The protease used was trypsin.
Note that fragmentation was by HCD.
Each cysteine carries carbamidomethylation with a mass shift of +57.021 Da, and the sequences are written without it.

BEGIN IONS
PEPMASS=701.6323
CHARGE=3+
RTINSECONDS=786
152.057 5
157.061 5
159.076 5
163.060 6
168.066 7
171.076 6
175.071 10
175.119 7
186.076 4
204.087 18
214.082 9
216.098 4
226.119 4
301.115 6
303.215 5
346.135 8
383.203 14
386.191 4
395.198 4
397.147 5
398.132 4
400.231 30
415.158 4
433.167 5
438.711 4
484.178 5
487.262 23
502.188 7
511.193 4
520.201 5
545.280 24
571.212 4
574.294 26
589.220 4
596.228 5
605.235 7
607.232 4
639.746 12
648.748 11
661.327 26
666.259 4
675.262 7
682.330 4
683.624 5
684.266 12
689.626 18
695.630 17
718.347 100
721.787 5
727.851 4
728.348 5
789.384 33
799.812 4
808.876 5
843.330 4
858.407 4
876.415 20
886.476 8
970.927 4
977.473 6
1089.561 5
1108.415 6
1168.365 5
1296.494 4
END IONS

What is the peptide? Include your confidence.
SSGNSSSSGSGSGSTSAGSSSPGAR
Probability: 0.99

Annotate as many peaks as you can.
y1 at 175.12, y4 at 400.23, y5 at 487.26, y6 at 574.29, y7 at 661.33, y8 at 718.35, y9 at 789.38, y9(2+) at 395.20, y10 at 876.42, y10(2+) at 438.71, y11 at 977.47, b2 at 175.07, b4 at 346.14, b5 at 433.17, b6 at 520.20, b7 at 607.23, y4-NH3 at 383.20, y9-H2O(2+) at 386.19, y10-H2O at 858.41, b2-H2O at 157.06, b3-H2O at 214.08, b5-H2O at 415.16, b6-H2O at 502.19, b7-H2O at 589.22, b14-H2O at 1108.42, b16-H2O at 1296.49, precursor-H2O(3+) at 695.63, int. SA at 159.08, int. SAG at 216.10, int. PGA at 226.12

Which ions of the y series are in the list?
y1, y4, y5, y6, y7, y8, y9, y10 and y11.

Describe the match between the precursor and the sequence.
Calculated m/z: 701.6321; error: +0.3 ppm.

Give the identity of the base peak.
m/z 718.347 is labelled y8, which refers to the last 8 residues (GSSSPGAR), charge 1+.

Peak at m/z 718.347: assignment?
m/z 718.347 is assigned as y8, that is, the last 8 residues (GSSSPGAR), charge 1+.